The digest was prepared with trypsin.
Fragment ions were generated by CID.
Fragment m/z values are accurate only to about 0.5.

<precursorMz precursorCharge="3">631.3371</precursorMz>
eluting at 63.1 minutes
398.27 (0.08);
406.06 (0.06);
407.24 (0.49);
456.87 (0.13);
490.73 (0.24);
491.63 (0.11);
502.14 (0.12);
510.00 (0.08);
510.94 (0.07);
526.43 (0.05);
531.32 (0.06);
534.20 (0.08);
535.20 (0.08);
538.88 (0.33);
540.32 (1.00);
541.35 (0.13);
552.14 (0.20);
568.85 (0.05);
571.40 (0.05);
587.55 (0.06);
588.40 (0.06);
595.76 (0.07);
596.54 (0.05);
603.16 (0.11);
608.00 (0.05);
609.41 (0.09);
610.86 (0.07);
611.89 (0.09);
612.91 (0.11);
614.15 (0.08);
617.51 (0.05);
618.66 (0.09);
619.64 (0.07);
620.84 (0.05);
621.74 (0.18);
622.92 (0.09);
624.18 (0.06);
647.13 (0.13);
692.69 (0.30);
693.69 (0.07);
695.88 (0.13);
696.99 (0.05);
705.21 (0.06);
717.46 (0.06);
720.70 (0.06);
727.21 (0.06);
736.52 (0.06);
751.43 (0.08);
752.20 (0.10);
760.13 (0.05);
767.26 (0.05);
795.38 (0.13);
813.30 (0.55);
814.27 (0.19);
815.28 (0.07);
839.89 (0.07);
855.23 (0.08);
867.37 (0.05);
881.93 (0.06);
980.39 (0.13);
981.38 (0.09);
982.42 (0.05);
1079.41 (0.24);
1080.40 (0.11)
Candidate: RSMLSEYIVPLTPETR 90%
Chemical formula: C83H138N22O26S
Calculated mass: 1890.9873 Da
Precursor error: +1.1 ppm
Backbone bonds with an ion: 5 of 15
Precursor neutral mass: 1890.989 Da
Fragment ions: y7^2 = 407.24; y8^2 = 456.87; b8^2 = 490.73; y4 = 502.14; b9^2 = 540.32; y5 = 603.16; b12^2 = 695.88; y7-H2O = 795.38; y7 = 813.30; y7 isotope = 814.27; b7 = 867.37; b8 = 980.39; b8 isotope = 981.38; b9 = 1079.41; b9 isotope = 1080.40